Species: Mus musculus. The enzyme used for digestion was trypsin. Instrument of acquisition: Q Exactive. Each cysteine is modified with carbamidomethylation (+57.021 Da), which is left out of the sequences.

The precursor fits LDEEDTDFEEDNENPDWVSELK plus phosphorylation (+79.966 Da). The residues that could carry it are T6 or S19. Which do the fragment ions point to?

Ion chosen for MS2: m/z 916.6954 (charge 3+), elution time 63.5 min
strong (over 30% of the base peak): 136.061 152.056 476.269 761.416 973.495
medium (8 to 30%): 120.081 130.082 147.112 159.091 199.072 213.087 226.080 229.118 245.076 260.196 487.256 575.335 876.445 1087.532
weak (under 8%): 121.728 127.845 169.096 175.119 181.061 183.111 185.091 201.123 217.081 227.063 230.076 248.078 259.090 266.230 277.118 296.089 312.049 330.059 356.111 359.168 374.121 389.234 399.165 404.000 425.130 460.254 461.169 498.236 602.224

Supporting ion data: y4 at 476.269, y6 at 761.416 and y8 at 973.495. Fit: T6, not S19. It sits on T6: LDEEDT(+79.97)DFEEDNENPDWVSELK.

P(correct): 99%
Ion assignments: y1 at 147.11; y2 at 260.20; y3 at 389.23; y4 at 476.27; y5 at 575.34; y6 at 761.42; y7 at 876.45; y8 at 973.50; y8^2+ at 487.26; y9 at 1087.53; b2 at 229.12; b5 at 602.22; a2 at 201.12; internal PD-CO at 185.09; internal SE-H2O at 199.07; internal PD at 213.09; internal SE at 217.08; internal DE-H2O at 227.06; internal DN at 230.08; internal DE at 245.08; internal EE at 259.09; internal FE at 277.12; internal DEE at 374.12; internal PDW at 399.17; internal PDWV at 498.24; imm(F) at 120.08; imm(W) at 159.09